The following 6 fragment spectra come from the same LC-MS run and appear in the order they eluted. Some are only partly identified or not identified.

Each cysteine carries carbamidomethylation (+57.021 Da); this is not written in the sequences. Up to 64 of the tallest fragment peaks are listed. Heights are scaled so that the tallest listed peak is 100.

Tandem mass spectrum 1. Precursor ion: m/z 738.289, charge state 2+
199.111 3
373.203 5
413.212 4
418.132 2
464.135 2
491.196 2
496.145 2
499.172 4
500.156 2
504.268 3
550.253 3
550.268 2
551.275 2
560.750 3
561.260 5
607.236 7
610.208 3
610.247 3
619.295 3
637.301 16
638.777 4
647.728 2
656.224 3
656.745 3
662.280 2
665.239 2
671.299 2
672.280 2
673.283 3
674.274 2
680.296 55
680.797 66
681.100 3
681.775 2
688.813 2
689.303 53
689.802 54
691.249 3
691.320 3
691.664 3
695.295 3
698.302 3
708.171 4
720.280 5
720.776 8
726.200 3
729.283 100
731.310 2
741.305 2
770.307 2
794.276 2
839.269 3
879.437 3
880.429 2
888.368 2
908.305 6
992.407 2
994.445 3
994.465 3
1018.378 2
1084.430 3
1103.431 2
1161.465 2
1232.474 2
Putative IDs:
1) EQGS(+79.97)DEISHHEK (0.99)
Identified fragments: 413.21 = y3 | 550.27 = y4 | 637.30 = y5 | 879.44 = y7 | 994.47 = y8 | 1161.47 = y9 | 726.20 = b6 | 839.27 = b7 | 665.24 = b11^2 | 619.30 = y5-H2O | 560.75 = y10-H3PO4^2 | 499.17 = b5-H3PO4 | 741.31 = b7-H3PO4 | 908.31 = b8-H2O | 656.22 = b11-H2O^2 | 689.30 = precursor-H3PO4^2 | 729.28 = precursor-H2O^2 | 491.20 = int SHHE | 689.80 = precursor-H3PO4^2 isotope

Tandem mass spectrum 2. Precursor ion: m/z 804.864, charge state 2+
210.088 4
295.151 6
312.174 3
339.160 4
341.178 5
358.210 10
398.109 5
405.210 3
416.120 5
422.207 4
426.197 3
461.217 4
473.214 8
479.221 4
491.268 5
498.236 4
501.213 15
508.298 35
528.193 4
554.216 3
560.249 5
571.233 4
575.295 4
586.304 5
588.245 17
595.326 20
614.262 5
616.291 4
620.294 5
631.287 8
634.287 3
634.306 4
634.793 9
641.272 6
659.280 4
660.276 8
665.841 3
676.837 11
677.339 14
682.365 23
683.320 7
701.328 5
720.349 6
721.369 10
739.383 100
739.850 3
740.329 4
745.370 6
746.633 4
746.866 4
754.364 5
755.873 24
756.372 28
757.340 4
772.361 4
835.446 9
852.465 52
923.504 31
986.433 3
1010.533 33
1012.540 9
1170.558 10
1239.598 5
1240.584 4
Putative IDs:
1) ASLS(+79.97)CSALGSSPVHR (0.99)
Identified fragments: 312.17 = y2 | 508.30 = y4 | 595.33 = y5 | 682.37 = y6 | 739.38 = y7 | 852.47 = y8 | 923.50 = y9 | 1010.53 = y10 | 1170.56 = y11 | 295.15 = y2-NH3 | 491.27 = y4-NH3 | 721.37 = y7-H2O | 835.45 = y8-NH3 | 1239.60 = y12-H3PO4 | 620.29 = y12-H3PO4^2 | 660.28 = y12-H2O^2 | 676.84 = y13-H3PO4^2 | 720.35 = y14-H3PO4^2 | 341.18 = b4-H3PO4 | 501.21 = b5-H3PO4 | 588.25 = b6-H3PO4 | 659.28 = b7-H3PO4 | 772.36 = b8-H3PO4 | 755.87 = precursor-H3PO4^2 | 677.34 = y13-H3PO4^2 isotope | 756.37 = precursor-H3PO4^2 isotope

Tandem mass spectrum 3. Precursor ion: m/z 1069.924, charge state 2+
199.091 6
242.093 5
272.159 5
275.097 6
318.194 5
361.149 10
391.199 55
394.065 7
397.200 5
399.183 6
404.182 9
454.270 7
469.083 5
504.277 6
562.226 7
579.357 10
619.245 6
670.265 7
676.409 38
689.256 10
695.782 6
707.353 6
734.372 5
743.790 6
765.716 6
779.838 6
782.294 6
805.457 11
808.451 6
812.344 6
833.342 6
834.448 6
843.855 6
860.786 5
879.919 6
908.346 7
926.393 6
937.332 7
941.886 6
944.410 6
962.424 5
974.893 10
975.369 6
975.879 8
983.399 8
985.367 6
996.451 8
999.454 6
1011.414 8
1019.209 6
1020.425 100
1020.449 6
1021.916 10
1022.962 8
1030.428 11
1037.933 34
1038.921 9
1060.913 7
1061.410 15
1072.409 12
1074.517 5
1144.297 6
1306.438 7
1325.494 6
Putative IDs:
1) RMDSEDVY(+79.97)DDVETIPM(+15.99)K (0.90)
Identified fragments: 391.20 = y3 | 504.28 = y4 | 734.37 = y6 | 619.25 = b5 | 833.34 = b7 | 1306.44 = b10 | 1037.93 = precursor-CH4SO^2 | 1060.91 = precursor-H2O^2 | 1061.41 = precursor-NH3^2

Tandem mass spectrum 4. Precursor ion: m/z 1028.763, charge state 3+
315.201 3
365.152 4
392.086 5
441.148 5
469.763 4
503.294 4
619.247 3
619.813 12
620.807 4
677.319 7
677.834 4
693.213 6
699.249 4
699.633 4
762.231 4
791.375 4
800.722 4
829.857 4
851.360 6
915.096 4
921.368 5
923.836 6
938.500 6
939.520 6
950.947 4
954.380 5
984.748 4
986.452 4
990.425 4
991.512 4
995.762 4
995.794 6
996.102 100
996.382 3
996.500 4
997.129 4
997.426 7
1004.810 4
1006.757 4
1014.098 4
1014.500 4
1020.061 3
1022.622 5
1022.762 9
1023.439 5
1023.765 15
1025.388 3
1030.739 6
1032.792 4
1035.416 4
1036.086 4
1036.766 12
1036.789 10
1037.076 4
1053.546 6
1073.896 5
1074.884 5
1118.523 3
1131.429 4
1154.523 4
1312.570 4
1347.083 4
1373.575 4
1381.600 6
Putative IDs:
1) SHS(+79.97)ANDSEEFFREDDGGADLHNATNLR (0.50)
2) S(+79.97)HSANDSEEFFREDDGGADLHNATNLR (0.25)
3) SHSANDS(+79.97)EEFFREDDGGADLHNATNLR (0.10)
These differ only in where the modification sits.
Identified fragments (first sequence): 503.29 = y4 | 938.50 = y8 | 469.76 = y8^2 | 1053.55 = y9 | 619.81 = y12^2 | 677.32 = y13^2 | 950.95 = y17^2 | 1347.08 = y24^2 | 923.84 = b15^2 | 1073.90 = b19^2 | 1381.60 = y25-H3PO4^2 | 365.15 = b4-H3PO4 | 996.10 = precursor-H3PO4^3 | 1022.76 = precursor-H2O^3

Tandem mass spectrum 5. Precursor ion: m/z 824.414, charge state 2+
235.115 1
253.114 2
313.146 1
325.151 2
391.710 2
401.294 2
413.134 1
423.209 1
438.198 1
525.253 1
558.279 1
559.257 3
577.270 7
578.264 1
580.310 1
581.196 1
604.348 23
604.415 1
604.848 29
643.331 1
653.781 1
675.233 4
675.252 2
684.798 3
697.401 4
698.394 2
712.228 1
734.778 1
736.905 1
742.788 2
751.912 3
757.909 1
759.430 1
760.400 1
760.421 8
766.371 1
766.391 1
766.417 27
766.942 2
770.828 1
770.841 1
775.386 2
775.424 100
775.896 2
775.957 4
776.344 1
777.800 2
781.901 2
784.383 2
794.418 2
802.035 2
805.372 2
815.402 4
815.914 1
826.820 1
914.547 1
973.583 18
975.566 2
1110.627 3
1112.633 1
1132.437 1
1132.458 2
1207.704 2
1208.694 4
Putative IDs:
1) S(+79.97)SSVPHPFQVTLLR (0.65)
2) SS(+79.97)SVPHPFQVTLLR (0.20)
These differ only in where the modification sits.
Identified fragments (first sequence): 401.29 = y3 | 973.58 = y8 | 1110.63 = y9 | 1207.70 = y10 | 604.35 = y10^2 | 697.40 = y12^2 | 675.25 = b6 | 577.27 = b6-H3PO4 | 775.42 = precursor-H3PO4^2 | 815.40 = precursor-H2O^2 | 815.91 = precursor-NH3^2 | 604.85 = y10^2 isotope

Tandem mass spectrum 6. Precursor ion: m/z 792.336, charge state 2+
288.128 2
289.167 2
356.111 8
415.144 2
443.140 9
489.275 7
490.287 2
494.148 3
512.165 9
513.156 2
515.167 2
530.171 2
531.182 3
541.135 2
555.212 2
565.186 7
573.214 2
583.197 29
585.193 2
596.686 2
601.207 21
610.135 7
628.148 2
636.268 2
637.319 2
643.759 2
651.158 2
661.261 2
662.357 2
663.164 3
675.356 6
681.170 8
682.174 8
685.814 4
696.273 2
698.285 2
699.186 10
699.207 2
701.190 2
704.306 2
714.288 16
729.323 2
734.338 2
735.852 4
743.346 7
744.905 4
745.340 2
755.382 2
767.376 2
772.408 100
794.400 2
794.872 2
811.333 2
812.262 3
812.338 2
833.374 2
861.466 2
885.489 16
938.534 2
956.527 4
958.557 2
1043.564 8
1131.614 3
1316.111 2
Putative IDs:
1) (+42.01)-S(+79.97)EDSSALPWSINR (0.75)
2) (+42.01)-SEDS(+79.97)SALPWSINR (0.25)
These differ only in where the modification sits.
Identified fragments (first sequence): 489.28 = y4 | 675.36 = y5 | 772.41 = y6 | 885.49 = y7 | 956.53 = y8 | 1043.56 = y9 | 628.15 = b5 | 699.19 = b6 | 812.26 = b7 | 755.38 = y6-NH3 | 356.11 = b3-H3PO4 | 443.14 = b4-H3PO4 | 530.17 = b5-H3PO4 | 610.14 = b5-H2O | 601.21 = b6-H3PO4 | 681.17 = b6-H2O | 714.29 = b7-H3PO4 | 743.35 = precursor-H3PO4^2

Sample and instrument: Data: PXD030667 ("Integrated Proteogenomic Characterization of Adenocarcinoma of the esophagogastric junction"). The sample analysed here came from Homo sapiens. Proteogenomic study of adenocarcinoma of the esophagogastric junction (AEG), profiling the proteome and phosphoproteome of tumor tissues and paired normal adjacent tissues from 103 untreated patients. Tumor versus normal differences and proteomic subtypes of tumors were examined. The enzyme used for digestion was trypsin. Spectrometer: autoflex.